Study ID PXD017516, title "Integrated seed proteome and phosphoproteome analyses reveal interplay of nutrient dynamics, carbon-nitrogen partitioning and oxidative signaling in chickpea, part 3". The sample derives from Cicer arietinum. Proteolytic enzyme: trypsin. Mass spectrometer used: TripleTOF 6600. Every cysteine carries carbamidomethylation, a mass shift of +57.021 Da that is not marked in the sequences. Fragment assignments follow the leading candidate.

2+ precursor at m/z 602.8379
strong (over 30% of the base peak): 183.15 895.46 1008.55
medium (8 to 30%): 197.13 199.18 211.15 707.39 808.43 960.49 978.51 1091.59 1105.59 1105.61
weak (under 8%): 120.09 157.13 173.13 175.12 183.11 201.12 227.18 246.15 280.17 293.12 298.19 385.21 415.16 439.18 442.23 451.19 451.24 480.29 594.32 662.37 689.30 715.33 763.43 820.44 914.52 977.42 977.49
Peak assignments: 175.12 = y1 +R; 246.15 = y2 +A; 707.39 = y6; 808.43 = y7 +T; 895.46 = y8 +S; 1008.55 = y9 +I; 1105.61 = y10 +P; 197.13 = b2 +VP; 480.29 = b5-H2O; 594.32 = precursor-NH3²⁺; 183.11 = int(IS-H2O); 183.15 = int(PI-CO); 201.12 = int(IS); 211.15 = int(PI)
ID: VPISTGLQYAR
How sure: 0.99
PTMs: none
Theoretical neutral mass: 1203.6612 Da
Explained intensity: 68%
Cleavages seen: 7 of 10
Measured neutral mass: 1203.661 Da
Residues whose order the peaks leave open: G6-Y9